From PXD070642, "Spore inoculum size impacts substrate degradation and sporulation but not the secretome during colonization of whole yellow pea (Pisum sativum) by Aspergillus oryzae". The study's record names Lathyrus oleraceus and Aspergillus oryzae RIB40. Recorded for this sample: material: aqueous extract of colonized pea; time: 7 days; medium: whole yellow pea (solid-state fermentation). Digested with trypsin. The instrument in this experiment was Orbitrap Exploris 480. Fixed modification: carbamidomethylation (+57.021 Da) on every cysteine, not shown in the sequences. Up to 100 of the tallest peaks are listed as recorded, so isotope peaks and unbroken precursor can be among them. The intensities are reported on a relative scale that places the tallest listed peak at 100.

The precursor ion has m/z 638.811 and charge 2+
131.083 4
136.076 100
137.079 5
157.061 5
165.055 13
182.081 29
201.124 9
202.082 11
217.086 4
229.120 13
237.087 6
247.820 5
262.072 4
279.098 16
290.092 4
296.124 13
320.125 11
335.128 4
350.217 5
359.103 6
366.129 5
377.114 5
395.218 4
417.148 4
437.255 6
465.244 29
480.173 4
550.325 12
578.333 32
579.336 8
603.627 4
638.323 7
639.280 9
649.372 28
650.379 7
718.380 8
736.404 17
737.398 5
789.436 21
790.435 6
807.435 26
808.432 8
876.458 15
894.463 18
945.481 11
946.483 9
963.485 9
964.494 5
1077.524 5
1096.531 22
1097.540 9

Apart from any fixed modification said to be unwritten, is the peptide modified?
No, none to report.

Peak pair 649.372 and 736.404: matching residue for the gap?
They sit 87.032 apart, and that matches serine (S) (residue mass 87.032).

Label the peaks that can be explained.
182.081 y1, 296.124 y2, 229.120 b2, 465.244 b4, 578.333 b5, 649.372 b6, 736.404 b7, 807.435 b8, 894.463 b9, 279.098 y2-NH3, 366.129 y3-NH3, 718.380 b7-H2O, 789.436 b8-H2O, 395.218 b8-H2O^2+, 876.458 b9-H2O, 963.485 b10-H2O, 1077.524 b11-H2O, 201.124 a2, 202.082 int SN, 350.217 int VHI, 136.076 imm Y, 137.079 imm Y M+1, 579.336 b5 M+1, 650.379 b6 M+1, 790.435 b8-H2O M+1, 808.432 b8 M+1, 964.494 b10-H2O M+1

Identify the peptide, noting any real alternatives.
- VEVHIASASSNY | 0.99

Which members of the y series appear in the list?
y1 and y2.